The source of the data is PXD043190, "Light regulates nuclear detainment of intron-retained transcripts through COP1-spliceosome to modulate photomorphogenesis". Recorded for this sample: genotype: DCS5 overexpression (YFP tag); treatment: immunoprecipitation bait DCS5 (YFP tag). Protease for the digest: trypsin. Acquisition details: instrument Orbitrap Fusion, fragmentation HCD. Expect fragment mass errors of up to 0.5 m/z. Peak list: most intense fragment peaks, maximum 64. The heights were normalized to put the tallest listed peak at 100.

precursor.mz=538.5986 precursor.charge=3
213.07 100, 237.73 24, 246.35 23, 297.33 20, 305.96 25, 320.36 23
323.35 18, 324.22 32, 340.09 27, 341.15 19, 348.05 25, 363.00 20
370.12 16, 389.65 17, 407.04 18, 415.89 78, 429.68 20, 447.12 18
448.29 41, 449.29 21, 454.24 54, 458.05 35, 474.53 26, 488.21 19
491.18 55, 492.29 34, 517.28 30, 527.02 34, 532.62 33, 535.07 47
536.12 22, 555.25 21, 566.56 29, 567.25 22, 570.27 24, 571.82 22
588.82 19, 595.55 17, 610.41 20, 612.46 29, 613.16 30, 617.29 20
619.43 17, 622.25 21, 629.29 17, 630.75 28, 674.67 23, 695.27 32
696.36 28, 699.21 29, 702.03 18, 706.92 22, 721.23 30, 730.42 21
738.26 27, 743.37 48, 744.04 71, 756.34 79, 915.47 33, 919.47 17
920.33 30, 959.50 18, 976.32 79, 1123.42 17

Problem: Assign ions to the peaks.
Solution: y2 = 213.07 | y10 = 976.32 | y8 = 756.34 | b5 = 491.18 | y4 = 454.24 | y15++ = 743.37 | b9++ = 458.05 | b9 = 915.47 | parent-H2O+++ = 532.62 | b7 = 695.27 | y6 = 612.46 | y7 = 699.21 | y12++ = 630.75 | b5++ = 246.35 | b12-H2O++ = 571.82 | y5 = 555.25 | b8++ = 429.68 | y9 = 919.47 | y11 = 1123.42

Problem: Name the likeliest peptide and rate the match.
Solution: KGPAHFGYGSGTLQGH (firm)

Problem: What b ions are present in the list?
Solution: b5, b7, b8 and b9.

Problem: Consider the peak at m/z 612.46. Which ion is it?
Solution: You are looking at y6 at m/z 612.46, which corresponds to the last 6 residues (GTLQGH), charge 1+.

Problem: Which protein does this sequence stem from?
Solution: UPF0548 protein At2g17695 (At2g17695, Q8GXB1), residues 128 to 143 (other genes whose proteins hold it: 1).